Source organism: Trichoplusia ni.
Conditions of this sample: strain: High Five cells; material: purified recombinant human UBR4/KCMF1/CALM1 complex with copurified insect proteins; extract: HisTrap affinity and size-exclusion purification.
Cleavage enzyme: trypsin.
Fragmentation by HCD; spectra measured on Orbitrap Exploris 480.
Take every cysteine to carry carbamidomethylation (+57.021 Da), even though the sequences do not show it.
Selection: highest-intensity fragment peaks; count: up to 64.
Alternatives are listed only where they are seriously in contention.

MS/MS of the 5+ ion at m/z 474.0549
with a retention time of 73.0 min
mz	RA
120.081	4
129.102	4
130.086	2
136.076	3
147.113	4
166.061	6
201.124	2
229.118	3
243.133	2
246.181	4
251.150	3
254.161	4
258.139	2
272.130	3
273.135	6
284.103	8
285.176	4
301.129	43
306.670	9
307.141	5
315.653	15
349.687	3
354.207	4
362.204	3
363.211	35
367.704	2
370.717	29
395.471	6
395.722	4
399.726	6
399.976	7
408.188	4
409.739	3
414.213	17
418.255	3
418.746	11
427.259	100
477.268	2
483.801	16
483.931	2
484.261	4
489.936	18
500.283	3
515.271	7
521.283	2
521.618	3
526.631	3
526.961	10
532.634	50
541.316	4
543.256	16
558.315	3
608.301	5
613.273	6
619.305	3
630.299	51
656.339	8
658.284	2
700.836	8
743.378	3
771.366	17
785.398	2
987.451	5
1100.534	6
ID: YHIELDPRFNDILGRHSRK
Estimated confidence: 99%
Modified residues: none
Elemental formula: C105H164N34O29
Monoisotopic mass: 2365.2403 Da
Mass error: -0.9 ppm
Cleavages seen: 11 of 18
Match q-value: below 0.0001
Neutral mass: 2365.238 Da
Labelled peaks:
y(7)^2+: 427.259
int. PRFND: 630.299
y(13)^3+: 532.634
b(2): 301.129
y(6)^2+: 370.717
b(6): 771.366
b(3): 414.213
b(4): 543.256
y(8)^2+: 483.801
y(7)-NH3^2+: 418.746
b(11)^2+: 700.836
b(5): 656.339
int. PRFN: 515.271
a(2): 273.135
y(7)^3+: 285.176
y(9)^2+: 541.316
int. PR: 254.161
y(1): 147.113
immonium F: 120.081
y(1)-H2O: 129.102
immonium Y: 136.076
y(7)-H2O^2+: 418.255
int. PRFNDI: 743.378
y(12)^3+: 500.283
int. HI: 251.150
int. LD: 229.118
b(4)^2+: 272.130
y(6)-NH3^2+: 362.204
int. IE: 243.133
y(1)-NH3: 130.086
int. LD-CO: 201.124